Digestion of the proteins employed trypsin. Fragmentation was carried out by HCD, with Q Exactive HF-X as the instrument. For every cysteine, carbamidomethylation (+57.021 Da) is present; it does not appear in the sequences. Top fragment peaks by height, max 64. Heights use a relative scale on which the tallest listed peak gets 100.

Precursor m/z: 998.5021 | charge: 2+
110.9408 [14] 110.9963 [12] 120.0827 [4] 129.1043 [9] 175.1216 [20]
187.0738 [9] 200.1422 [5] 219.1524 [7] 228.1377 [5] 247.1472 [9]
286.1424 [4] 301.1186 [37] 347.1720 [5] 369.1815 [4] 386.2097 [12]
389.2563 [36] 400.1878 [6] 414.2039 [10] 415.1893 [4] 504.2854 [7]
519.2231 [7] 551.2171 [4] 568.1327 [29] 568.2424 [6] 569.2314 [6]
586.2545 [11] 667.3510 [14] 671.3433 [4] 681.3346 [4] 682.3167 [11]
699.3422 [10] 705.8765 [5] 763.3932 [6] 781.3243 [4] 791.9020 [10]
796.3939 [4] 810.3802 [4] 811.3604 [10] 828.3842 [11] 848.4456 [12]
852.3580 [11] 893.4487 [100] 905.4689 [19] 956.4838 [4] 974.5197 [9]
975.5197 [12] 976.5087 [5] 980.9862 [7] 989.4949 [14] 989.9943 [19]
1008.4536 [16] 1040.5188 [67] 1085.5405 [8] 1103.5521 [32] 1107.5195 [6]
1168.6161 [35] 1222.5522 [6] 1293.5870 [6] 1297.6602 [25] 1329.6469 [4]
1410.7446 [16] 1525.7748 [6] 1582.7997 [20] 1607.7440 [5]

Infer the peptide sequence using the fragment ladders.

A neutral mass of 1994.990 Da follows from the precursor at m/z 998.5021 with charge 2+.

y series, reading in from the C-terminus, initial value water plus a proton (19.018):
y1 175.1216: +156.1038 = R
y3 389.2563: +214.1347 = a gap, perhaps L/I + T
y4 504.2854: +115.0291 = D
y5 667.3510: +163.0656 = Y
y6 796.3939: +129.0429 = E
y7 893.4487: +97.0548 = P
y8 1040.5188: +147.0701 = F
y9 1168.6161: +128.0973 = K
y10 1297.6602: +129.0441 = E
y11 1410.7446: +113.0844 = L/I
y12 1525.7748: +115.0302 = D
y13 1582.7997: +57.0249 = G
Delta mass, final y ion to intact peptide (MH+): 413.20 = an unresolved gap

Here is the b series, read from the N-terminus and starting from a proton (1.007):
b? 187.0738: +186.0665 = a gap, perhaps W, or A + D, or E + G
b? 301.1186: +114.0448 = N
b? 414.2039: +113.0853 = L/I
b? 586.2545: +172.0506 = a gap, perhaps D + G
b? 699.3422: +113.0877 = L/I
b? 828.3842: +129.0420 = E
b? 956.4838: +128.0996 = K
b? 1103.5521: +147.0683 = F
b? 1329.6469: +226.0948 = a gap, perhaps E + P
b? 1607.7440: +278.0971 = a gap, perhaps D + Y, or F + M
From the end of the b ladder to the whole peptide (MH+, less water): 370.24 = an unresolved gap

The steps fix {186.0665}NLGDLEKFPEYD{214.1347}R, where a mass stands for residues that they leave open. I and L are not distinguished.

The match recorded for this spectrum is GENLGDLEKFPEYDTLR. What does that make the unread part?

186.0665: GE, 186.064 by calculation
214.1347: TL, 214.132 by calculation
Whole peptide: calculated 1994.959 Da, measured 1994.990.

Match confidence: 99%
Ion assignments: 120.0827 imm F; 175.1216 y1; 187.0738 b2; 200.1422 int(NL-CO); 228.1377 int(NL); 286.1424 int(LGD); 301.1186 b3; 386.2097 a4; 389.2563 y3; 400.1878 int(NLGD); 414.2039 b4; 415.1893 int(GDLE); 504.2854 y4; 568.2424 b6-H2O; 569.2314 b6-NH3; 586.2545 b6; 667.3510 y5; 671.3433 a7; 681.3346 b7-H2O; 682.3167 b7-NH3; 699.3422 b7; 705.8765 y11 2+; 763.3932 y12 2+; 791.9020 y13 2+; 796.3939 y6; 810.3802 b8-H2O; 811.3604 b8-NH3; 828.3842 b8; 848.4456 y14 2+; 893.4487 y7; 905.4689 y15 2+; 956.4838 b9; 989.4949 p-H2O 2+; 989.9943 p-NH3 2+; 1040.5188 y8; 1085.5405 b10-H2O; 1103.5521 b10; 1168.6161 y9; 1297.6602 y10; 1329.6469 b12; 1410.7446 y11; 1525.7748 y12; 1582.7997 y13; 1607.7440 b14
Another precursor seems to contribute: FVVDNEADVGVAFDGDGDR, 2+, precursor 998.96. Ions: 247.1472 b2; 347.1720 y3; 519.2231 y5; 781.3243 y7; 852.3580 y8; 1008.4536 y10; 1107.5195 y11; 1222.5522 y12; 1293.5870 y13